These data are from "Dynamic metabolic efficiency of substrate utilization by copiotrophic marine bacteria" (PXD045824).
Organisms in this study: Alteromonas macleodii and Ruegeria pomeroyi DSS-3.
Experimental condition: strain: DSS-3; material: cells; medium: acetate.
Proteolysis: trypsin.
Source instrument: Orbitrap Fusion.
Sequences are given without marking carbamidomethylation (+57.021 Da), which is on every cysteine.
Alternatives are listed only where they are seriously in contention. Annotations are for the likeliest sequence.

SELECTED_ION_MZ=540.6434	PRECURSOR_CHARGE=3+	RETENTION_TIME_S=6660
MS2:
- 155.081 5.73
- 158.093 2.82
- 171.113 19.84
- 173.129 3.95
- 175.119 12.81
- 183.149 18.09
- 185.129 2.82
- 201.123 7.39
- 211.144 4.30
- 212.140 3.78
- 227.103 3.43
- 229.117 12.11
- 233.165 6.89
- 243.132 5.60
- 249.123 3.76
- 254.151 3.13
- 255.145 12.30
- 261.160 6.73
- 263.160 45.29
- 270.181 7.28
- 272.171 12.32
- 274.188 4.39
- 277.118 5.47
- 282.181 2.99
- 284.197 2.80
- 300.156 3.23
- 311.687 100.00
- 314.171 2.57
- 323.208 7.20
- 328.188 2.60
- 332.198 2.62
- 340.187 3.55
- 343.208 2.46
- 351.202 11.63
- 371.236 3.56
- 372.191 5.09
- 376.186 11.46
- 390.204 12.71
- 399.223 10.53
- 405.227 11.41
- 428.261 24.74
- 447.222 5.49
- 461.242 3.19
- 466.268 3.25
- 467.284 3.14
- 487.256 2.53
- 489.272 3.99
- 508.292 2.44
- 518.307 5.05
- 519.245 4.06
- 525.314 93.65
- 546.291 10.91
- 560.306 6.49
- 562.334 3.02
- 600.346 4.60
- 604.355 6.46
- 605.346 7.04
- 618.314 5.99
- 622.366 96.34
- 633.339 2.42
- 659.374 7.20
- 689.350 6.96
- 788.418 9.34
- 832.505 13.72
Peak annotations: [(175.119, "y1"), (272.171, "y2"), (371.236, "y3"), (428.261, "y4"), (525.314, "y5"), (263.160, "y5++"), (622.366, "y6"), (311.687, "y6++"), (832.505, "y8"), (171.113, "b2"), (270.181, "b3"), (399.223, "b4"), (546.291, "b5"), (659.374, "b6"), (788.418, "b7"), (158.093, "y1-NH3"), (255.145, "y2-NH3"), (508.292, "y5-NH3"), (605.346, "y6-NH3"), (155.081, "internal PG"), (183.149, "internal PI-CO"), (201.123, "internal VE-CO"), (211.144, "internal PI"), (227.103, "internal EP"), (229.117, "internal VE"), (233.165, "internal FL-CO"), (243.132, "internal LE"), (249.123, "internal EF-CO"), (254.151, "internal PGV"), (261.160, "internal FL"), (277.118, "internal EF"), (328.188, "internal VVE"), (340.187, "internal LEP"), (351.202, "internal PPGV"), (372.191, "internal EFL-H2O"), (376.186, "internal VEF"), (390.204, "internal EFL"), (487.256, "internal FLEP"), (489.272, "internal VEFL"), (519.245, "internal EFLE")]
Sequence: AVVEFLEPIPPGVPR
Chance of being right: 0.99
Other candidates: none
Modified residues: none
Formula: C77H122N18O20
Monoisotopic mass: 1618.9083 Da
Backbone bonds with an ion: 12 of 14
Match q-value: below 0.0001
Source protein: Acyltransferase family protein (SPO0339, Q5LXD2)
Protein positions: 200-214
Organism: Ruegeria pomeroyi